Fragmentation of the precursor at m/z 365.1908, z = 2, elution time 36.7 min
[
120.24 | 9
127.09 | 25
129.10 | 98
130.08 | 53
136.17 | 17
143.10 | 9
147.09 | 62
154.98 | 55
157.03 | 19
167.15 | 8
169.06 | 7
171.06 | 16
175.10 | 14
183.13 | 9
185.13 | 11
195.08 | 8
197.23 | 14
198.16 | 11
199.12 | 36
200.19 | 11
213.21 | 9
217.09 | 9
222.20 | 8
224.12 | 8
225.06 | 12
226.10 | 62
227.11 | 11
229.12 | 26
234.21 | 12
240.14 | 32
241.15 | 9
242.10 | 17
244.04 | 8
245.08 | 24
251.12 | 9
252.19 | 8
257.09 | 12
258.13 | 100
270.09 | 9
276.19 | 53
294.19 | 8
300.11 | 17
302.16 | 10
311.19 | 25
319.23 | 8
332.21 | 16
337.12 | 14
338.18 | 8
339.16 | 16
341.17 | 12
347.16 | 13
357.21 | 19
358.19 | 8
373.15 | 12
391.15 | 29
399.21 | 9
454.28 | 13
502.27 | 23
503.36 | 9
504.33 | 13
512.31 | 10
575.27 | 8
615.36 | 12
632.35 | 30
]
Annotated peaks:
y1 +K	147.09
y2 +E	276.19
y3 +D	391.15
y4 +L	504.33
y5 +A	575.27
y6 +G	632.35
b2 +PG	154.98
b3 +A	226.10
b4 +L	339.16
b5 +D	454.28
y1-18	129.10
y2-18	258.13
y3-18	373.15
a2	127.09
Match: PGALDEK
P(correct): 0.99
Modified residues: none; Calculated mass: 728.3705 Da; Intensity explained: 45%; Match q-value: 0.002; Protein: ADP-ribosylation factor-like protein 8A (ARL8A, Q96BM9); Location: 135-141; Protein's organism: Homo sapiens; Precursor neutral mass: 728.367 Da; Peptide ends: one end was not made by the enzyme; Order taken from the database: none

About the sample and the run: Organism(s): Homo sapiens. Experimental condition: run type: fraction series; strain: HCCLM3; material: cultured cells; health: hepatocellular carcinoma; medium: DMEM with 10% fetal bovine serum; extract: whole-cell lysate tryptic peptides, high-pH reversed-phase fractionated; fraction: 1. Enzymatic digestion was performed using trypsin. For these measurements the instrument was Q Exactive HF and fragmentation was done by HCD. MS2 resolution: low (0.5 m/z tolerance).